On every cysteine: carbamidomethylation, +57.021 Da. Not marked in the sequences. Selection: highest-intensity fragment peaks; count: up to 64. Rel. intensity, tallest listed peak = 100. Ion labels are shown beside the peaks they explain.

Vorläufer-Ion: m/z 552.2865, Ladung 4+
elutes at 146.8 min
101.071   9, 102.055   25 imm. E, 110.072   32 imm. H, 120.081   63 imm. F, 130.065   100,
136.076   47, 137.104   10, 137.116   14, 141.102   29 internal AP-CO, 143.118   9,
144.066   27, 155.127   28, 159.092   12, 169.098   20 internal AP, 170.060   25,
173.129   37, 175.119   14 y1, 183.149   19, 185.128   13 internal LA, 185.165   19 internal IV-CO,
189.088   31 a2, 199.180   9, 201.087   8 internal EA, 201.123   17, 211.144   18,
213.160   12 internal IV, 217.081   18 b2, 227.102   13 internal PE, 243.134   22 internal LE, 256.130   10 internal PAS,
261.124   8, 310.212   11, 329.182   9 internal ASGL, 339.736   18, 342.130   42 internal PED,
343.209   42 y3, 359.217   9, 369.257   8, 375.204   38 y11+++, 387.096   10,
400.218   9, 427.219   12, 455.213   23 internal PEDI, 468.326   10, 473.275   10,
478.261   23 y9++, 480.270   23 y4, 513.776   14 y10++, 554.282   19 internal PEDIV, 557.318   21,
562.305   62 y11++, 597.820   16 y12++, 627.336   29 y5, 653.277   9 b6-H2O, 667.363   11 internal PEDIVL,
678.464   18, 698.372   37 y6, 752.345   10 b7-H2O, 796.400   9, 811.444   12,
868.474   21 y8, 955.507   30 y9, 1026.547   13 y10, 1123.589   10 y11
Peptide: DTPEDIVLEAPASGLAFHPAR [99%]
PTMs: none
Molecular formula: C98H152N26O32
Theoretical neutral mass: 2205.1066 Da
Bonds covered: 11 of 20
Species: Homo sapiens
Residues whose order the peaks leave open: D1-T2, P3-E9, G14-L15, P19-A20

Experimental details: Source organism: Homo sapiens. Sample details: material: formalin-fixed paraffin-embedded tumor tissue; clinical group: diffuse large B-cell lymphoma; mixed: patient tumor and super-SILAC cell line standard; extract: tryptic peptides, strong anion exchange fractionation. Digestion protease: trypsin. The data were collected using HCD fragmentation.